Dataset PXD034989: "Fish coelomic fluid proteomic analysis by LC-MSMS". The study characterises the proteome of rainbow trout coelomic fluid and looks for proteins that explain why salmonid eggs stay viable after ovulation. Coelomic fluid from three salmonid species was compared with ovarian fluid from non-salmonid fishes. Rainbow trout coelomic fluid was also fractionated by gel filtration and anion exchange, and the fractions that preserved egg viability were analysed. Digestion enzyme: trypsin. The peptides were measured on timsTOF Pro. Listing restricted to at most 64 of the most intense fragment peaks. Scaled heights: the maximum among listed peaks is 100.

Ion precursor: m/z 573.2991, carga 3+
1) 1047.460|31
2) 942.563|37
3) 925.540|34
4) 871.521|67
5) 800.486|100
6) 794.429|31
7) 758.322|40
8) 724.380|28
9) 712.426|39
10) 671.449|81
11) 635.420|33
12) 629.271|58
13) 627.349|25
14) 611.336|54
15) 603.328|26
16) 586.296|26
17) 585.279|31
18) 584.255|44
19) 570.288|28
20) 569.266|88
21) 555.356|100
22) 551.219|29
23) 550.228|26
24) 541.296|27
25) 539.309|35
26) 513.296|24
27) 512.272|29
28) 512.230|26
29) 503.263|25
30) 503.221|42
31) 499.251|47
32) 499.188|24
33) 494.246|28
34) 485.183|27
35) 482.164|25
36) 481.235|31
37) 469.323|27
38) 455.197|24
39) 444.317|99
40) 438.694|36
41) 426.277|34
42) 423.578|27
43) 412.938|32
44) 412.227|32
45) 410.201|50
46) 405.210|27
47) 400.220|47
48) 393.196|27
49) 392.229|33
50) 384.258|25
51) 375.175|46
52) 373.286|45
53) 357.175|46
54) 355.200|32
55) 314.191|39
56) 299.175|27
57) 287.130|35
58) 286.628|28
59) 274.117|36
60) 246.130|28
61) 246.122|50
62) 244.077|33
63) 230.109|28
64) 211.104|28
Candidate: TC[+57.0215]LQWSAAEVQALIK (99%)
Calculated monoisotopic mass: 1716.8869 Da | Explained intensity: 34% | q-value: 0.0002 | Measured neutral mass: 1716.875 Da | Order taken from the database: T1-L3, W5-S6, V10-Q11, L13-K15
Ions assigned:
ion	m/z
y3	373.286
y4	444.317
y6	671.449
y7	800.486
y8	871.521
y9	942.563
b3	375.175
b4	503.221
b9	1047.460
y5-NH3	555.356
y7-NH3(2+)	392.229
y9-NH3	925.540
b2-H2O	244.077
b6-H2O	758.322
internal EVQ	357.175